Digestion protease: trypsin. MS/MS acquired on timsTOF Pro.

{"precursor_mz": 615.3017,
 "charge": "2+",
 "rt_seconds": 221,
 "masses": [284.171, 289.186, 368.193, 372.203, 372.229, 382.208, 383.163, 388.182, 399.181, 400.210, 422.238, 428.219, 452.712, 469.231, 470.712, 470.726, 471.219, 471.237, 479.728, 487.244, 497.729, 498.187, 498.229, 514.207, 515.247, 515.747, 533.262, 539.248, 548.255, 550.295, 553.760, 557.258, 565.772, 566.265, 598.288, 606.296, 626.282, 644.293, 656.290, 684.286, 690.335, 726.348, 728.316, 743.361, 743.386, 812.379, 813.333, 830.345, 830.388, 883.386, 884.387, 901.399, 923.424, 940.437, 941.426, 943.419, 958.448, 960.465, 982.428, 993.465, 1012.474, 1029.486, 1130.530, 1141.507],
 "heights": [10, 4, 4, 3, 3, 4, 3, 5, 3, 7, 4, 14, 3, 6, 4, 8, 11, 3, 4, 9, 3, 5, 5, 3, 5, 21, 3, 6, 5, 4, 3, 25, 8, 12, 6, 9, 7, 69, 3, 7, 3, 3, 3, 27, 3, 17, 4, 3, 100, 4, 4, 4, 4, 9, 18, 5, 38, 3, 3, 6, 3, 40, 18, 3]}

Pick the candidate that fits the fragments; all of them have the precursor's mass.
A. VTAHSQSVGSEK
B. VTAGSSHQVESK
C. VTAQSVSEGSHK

Answer: C, VTAQSVSEGSHK.

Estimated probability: 0.99
Fragment matches:
y2 284.171
y4 428.219
y5 557.258
y6 644.293
y7 743.361
y8 830.388
y9 958.448
y9++ 479.728
y10 1029.486
y10++ 515.247
y11 1130.530
y11++ 565.772
b4 400.210
b5 487.244
y5-H2O 539.248
y6-H2O 626.282
y8-H2O 812.379
y9-H2O 940.437
y9-NH3 941.426
y9-H2O++ 470.726
y9-NH3++ 471.219
b4-H2O 382.208
b5-H2O 469.231
prec-H2O++ 606.296